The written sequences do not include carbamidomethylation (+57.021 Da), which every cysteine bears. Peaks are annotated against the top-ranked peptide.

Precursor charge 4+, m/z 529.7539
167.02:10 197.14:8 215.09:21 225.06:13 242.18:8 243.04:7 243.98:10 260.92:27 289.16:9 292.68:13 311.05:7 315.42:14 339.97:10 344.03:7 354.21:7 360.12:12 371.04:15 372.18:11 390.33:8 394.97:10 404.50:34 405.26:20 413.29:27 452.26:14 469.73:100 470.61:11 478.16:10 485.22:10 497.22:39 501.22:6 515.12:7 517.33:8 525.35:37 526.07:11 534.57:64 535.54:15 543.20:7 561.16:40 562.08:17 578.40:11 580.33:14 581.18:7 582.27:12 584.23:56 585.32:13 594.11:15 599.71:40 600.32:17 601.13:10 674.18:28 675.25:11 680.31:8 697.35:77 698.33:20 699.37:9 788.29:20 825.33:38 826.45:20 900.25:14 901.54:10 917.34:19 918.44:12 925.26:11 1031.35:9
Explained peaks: 289.16 = y2 +NR | 360.12 = y3 +A | 497.22 = y4 +H | 584.23 = y5 +S | 292.68 = y5++ | 697.35 = y6 +L | 825.33 = y7 +Q | 413.29 = y7++ | 469.73 = y8++ +I | 534.57 = y9++ +E | 599.71 = y10++ +M | 561.16 = b5 | 674.18 = b6 +L | 788.29 = b7 +N | 917.34 = b8 +E | 680.31 = y6-NH3 | 543.20 = b5-H2O | 562.08 = b5 isotope | 585.32 = y5 isotope | 675.25 = b6 isotope | 698.33 = y6 isotope | 826.45 = y7 isotope | 918.44 = b8 isotope
Likeliest peptide: KMEGDLNEMEIQLSHANR picked at isotope +1 (fairly confident)
Mods: none
Formula: C86H143N27O31S2
Observed mass: 2114.986 Da (M+1 peak)

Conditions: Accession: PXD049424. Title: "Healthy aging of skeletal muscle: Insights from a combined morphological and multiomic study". The biological source of the sample is Homo sapiens. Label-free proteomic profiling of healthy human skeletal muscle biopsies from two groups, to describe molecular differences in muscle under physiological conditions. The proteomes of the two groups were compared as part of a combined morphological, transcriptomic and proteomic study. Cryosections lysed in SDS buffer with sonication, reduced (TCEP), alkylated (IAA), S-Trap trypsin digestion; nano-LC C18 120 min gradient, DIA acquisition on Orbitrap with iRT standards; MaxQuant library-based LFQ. Recorded for this sample: material: skeletal muscle biopsy; clinical group: healthy (no neuromuscular disorder); extract: whole tissue protein lysate, tryptic digest. The enzyme used for digestion was trypsin. Setup: Orbitrap Fusion Lumos, HCD. Fragment masses are of low resolution, good to about 0.5 m/z.